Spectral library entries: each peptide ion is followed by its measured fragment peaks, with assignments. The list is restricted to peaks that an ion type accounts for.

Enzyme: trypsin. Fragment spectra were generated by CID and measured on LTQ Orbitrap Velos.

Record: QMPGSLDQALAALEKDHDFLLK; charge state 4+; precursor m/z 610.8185
232.111; 1 a2
242.096; 4 b2-H2O
260.106; 3 b2
386.721; 2 y6(2+)
467.259; 1 y12(3+)
483.201; 2 b5-H2O
504.951; 2 y13(3+)
508.282; 2 y8(2+)
528.628; 1 y14(3+)
546.044; 86 y20(4+)
546.294; 100 y20(4+) isotope
571.314; 2 y15(3+)
596.283; 2 b6-H2O
629.347; 3 y10(2+)
647.353; 2 y17(3+)
647.688; 3 y17(3+) isotope
664.862; 7 y11(2+)
700.382; 16 y12(2+)
711.309; 2 b7-H2O
727.723; 66 y20(3+)
756.923; 15 y13(2+)
792.442; 8 y14(2+)
839.373; 2 b8-H2O
856.471; 3 y15(2+)
910.410; 4 b9-H2O
913.984; 2 y16(2+)
914.490; 2 y16(2+) isotope
Probability correct: 99%

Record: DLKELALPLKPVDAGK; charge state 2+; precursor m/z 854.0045
275.171; 7 y3
390.199; 4 y4
442.264; 5 internal KELA
468.245; 4 b4-H2O
581.331; 4 b5-H2O
586.319; 22 y6
599.340; 8 b5
652.360; 5 b6-H2O
670.376; 17 b6
675.899; 5 y13(2+)
714.410; 8 y7
739.953; 9 y14(2+)
740.449; 9 y14(2+) isotope
765.452; 10 b7-H2O
783.460; 57 b7
796.493; 22 y15(2+)
906.542; 9 y9-H2O
924.550; 100 y9
993.595; 5 b9
1037.635; 26 y10
1108.675; 18 y11
1121.693; 9 b10
1221.760; 11 y12
1317.818; 5 b12
1350.795; 5 y13
1351.803; 5 y13 isotope
1432.843; 20 b13
Probability correct: 99%